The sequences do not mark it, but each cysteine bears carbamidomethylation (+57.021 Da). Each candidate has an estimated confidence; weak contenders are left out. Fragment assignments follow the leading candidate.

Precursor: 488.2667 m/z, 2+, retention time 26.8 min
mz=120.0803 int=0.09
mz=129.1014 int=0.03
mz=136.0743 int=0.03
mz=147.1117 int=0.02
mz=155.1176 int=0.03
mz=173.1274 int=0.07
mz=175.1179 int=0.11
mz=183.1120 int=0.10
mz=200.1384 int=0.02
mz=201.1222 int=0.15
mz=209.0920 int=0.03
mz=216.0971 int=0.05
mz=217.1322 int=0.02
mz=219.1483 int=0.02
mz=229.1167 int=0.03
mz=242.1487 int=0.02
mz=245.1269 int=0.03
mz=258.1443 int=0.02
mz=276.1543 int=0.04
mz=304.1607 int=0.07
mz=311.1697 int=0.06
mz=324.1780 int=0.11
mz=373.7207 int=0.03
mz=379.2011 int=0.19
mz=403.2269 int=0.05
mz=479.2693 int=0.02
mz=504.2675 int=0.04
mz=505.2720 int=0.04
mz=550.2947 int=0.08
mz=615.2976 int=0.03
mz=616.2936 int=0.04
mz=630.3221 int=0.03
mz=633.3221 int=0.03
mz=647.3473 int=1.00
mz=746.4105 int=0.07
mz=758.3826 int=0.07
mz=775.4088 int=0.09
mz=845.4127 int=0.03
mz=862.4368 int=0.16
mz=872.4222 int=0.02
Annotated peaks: 647.3473 = y5+; 379.2011 = y6-H2O++; 862.4368 = y7+; 201.1222 = b2+; 324.1780 = y5++; 175.1179 = y1+; 183.1120 = b2-H2O+; 775.4088 = y6+; 120.0803 = immonium F; 550.2947 = y4+; 173.1274 = a2+; 304.1607 = y2+; 758.3826 = y6-NH3+; 311.1697 = b3-H2O+; 403.2269 = y3+; 216.0971 = int SQ; 845.4127 = y7-NH3+; 229.1167 = int VE; 245.1269 = int PF; 630.3221 = y5-NH3+; 217.1322 = int PF-CO
Candidate: LSQPFVER
Confidence: 99%
Mods: none; Calculated mass: 974.5185 Da; Precursor mass error: +0.3 ppm; Intensity explained: 81%; Cleavages seen: 7 of 7; Source protein: Condensin-2 complex subunit kle-2 (kle-2, P34341); Protein positions: 340-347; Taxon: Caenorhabditis elegans; Observed mass: 974.519 Da; Order not fixed by the main ion series: none

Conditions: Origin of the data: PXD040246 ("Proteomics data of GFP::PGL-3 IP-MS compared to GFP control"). Biological source: Caenorhabditis elegans. Sample conditions: material: embryos; treatment: heat stress (26 °C); extract: GFP-Trap immunoprecipitation. Cleavage enzyme: trypsin. Setup: Orbitrap Exploris 480, HCD.